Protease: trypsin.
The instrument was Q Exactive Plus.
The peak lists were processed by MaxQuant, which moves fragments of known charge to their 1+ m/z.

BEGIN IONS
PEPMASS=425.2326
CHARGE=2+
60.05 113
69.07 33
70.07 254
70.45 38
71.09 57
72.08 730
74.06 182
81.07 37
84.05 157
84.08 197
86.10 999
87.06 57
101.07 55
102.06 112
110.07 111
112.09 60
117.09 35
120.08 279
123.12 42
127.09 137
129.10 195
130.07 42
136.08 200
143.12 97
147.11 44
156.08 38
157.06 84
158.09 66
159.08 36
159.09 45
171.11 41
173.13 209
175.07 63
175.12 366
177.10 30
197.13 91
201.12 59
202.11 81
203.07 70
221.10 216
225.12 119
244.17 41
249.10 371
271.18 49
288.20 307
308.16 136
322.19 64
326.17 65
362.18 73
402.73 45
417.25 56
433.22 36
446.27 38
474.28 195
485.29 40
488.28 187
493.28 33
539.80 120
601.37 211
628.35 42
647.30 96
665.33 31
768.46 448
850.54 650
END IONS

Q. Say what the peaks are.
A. a1 (84.05), L/I immonium (86.10), Q immonium (101.07), E immonium (102.06), H immonium (110.07), R-NH3 immonium (112.09), y1-NH3 (158.09), y1 (175.12), a2 (221.10), b2 (249.10), y2-NH3 (271.18), y2 (288.20), int. HLA (322.19), b3 (362.18), y3 (417.25), b4 (433.22), y4 (488.28), y5 (601.37)

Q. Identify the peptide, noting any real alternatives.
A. {"[Gln->pyro-Glu]-QHLAELR": "99%"}

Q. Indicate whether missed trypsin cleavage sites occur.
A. It has none.

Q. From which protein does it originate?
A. 2-aminoadipate transaminase (lysN, A0A071LA13), residues 276 to 282; the same sequence is also encoded elsewhere (other genes: 3).